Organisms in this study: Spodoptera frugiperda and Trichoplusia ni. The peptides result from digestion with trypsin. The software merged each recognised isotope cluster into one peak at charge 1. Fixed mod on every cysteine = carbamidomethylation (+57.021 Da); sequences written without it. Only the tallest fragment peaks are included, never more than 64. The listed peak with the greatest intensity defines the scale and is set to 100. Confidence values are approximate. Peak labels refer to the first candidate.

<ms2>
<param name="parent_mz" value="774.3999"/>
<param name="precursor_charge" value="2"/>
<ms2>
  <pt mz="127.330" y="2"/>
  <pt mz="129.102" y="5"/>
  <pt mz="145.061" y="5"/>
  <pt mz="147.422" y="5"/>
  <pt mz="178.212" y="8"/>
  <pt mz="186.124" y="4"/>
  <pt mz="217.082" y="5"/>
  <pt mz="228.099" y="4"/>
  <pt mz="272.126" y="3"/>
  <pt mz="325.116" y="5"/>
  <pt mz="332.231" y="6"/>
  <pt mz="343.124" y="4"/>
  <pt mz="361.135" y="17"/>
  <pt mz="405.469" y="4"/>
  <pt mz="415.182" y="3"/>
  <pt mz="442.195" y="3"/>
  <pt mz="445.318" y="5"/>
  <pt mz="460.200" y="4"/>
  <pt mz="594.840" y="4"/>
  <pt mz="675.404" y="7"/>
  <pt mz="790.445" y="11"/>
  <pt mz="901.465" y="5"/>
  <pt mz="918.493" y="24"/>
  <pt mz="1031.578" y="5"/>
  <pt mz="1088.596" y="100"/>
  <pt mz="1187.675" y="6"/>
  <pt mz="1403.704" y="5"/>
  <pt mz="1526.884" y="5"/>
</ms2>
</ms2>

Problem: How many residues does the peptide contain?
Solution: Number of residues: 15.

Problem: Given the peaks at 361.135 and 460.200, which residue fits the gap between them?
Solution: With a residue mass of 99.068, valine (V) matches the gap of 99.065.

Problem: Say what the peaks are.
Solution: 129.10: y1-H2O; 145.06: b2; 186.12: internal-GK; 217.08: internal-TD; 228.10: b3-H2O; 272.13: internal-DVG; 332.23: y3; 343.12: b4-H2O; 361.14: b4; 442.20: b5-H2O; 445.32: y4; 460.20: b5; 675.40: y6; 790.45: y7; 901.47: y8-NH3; 918.49: y8; 1031.58: y9; 1088.60: y10; 1187.68: y11

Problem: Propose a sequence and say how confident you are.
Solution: GSTDVGLQDTEIGKK - firm, 99%

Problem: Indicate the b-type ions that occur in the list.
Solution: b2, b4 and b5.

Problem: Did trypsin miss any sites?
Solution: The chain stayed uncut after K14, which makes 1.

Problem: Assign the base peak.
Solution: m/z 1088.596 = y10; the last 10 residues (GLQDTEIGKK), charge 1+.

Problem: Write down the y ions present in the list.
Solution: y3, y4, y6, y7, y8, y9, y10 and y11.